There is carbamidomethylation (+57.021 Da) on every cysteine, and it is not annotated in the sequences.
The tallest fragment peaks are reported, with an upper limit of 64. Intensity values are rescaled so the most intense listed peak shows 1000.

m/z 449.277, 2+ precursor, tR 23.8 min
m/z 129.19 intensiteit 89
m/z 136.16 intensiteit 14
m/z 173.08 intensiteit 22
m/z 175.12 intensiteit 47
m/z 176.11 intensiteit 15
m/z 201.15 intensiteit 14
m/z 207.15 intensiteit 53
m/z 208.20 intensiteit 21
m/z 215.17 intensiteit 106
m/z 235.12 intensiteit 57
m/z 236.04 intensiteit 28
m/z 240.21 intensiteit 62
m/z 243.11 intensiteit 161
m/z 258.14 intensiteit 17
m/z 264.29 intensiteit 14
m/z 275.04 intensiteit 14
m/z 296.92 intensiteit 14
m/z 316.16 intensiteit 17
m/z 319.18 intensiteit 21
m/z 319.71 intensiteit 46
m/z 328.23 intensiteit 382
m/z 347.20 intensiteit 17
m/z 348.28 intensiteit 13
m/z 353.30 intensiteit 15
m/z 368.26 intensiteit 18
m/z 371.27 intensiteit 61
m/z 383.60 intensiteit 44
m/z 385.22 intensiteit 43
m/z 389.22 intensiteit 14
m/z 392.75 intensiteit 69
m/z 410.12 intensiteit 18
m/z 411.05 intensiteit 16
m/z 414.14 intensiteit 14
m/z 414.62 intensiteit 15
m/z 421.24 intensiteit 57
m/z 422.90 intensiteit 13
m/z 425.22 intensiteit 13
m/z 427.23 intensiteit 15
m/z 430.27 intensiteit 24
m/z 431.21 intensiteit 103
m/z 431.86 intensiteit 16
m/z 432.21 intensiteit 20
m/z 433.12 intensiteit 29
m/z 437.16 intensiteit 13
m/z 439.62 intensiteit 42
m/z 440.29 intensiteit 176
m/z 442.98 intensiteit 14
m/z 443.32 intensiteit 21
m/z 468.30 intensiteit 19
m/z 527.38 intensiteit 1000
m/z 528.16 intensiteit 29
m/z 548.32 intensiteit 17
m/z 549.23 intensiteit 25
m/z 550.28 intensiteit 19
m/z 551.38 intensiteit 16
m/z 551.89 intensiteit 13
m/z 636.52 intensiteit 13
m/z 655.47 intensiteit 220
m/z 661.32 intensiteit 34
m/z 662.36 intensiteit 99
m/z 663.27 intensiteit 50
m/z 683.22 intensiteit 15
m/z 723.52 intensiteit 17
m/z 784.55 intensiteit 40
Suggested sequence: IEKPAALR, confident, 99%
PTMs: none
Elemental formula: C40H72N12O11
Explained intensity: 56%
Cleavages seen: 5 of 7
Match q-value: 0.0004
Taxon: Prymnesium parvum
Order taken from the database: A5-L7
Matched peaks: 175.12: y1, 215.17: a2, 243.11: b2, 328.23: y6 2+, 371.27: b3, 392.75: y7 2+, 430.27: y4, 527.38: y5, 655.47: y6, 784.55: y7

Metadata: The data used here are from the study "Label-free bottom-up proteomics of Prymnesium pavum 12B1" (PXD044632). The sample material stems from Prymnesium parvum. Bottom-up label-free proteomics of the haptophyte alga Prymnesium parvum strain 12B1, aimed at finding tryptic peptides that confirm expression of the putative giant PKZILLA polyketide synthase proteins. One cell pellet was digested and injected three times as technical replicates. Sample conditions: strain: 12B1; material: lyophilized cell pellet; extract: tryptic peptides (urea/SDS lysate). Protein digestion was performed with trypsin. Instrument = Orbitrap Fusion; fragmentation = CID. Low-resolution MS/MS; allow 0.5 m/z on fragment masses.